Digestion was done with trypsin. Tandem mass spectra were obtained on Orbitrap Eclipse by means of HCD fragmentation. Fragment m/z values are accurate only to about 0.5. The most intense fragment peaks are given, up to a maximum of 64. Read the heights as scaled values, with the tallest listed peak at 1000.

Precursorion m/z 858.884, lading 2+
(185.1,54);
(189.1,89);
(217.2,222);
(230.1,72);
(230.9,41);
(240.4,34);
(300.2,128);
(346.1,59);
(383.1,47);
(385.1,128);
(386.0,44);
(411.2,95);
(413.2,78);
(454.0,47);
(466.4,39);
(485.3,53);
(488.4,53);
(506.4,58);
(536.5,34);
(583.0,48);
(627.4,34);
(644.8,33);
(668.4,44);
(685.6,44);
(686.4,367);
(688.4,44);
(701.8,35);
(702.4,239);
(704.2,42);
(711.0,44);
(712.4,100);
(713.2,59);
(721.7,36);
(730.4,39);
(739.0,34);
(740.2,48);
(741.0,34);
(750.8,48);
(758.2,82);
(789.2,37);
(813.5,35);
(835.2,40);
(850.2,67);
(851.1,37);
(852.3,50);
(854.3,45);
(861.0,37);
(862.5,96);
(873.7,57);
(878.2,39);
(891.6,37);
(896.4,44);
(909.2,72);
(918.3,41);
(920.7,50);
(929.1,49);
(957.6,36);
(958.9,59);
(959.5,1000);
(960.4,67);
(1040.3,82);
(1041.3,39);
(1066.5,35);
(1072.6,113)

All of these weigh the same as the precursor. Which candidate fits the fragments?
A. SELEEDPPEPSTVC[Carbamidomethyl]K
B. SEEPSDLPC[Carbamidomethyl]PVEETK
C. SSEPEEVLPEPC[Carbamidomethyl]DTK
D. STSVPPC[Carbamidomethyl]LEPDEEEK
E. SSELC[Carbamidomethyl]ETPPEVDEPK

Option B.

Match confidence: 99%
Peak assignments: y8 = 959.5, y12(2+) = 686.4, y6 = 702.4, b2 = 217.2, y9 = 1072.6, y7 = 862.5, a2 = 189.1, b7 = 758.2, y8 isotope = 960.4, b3 = 346.1, y4 = 506.4, y4-18 = 488.4, b6-18 = 627.4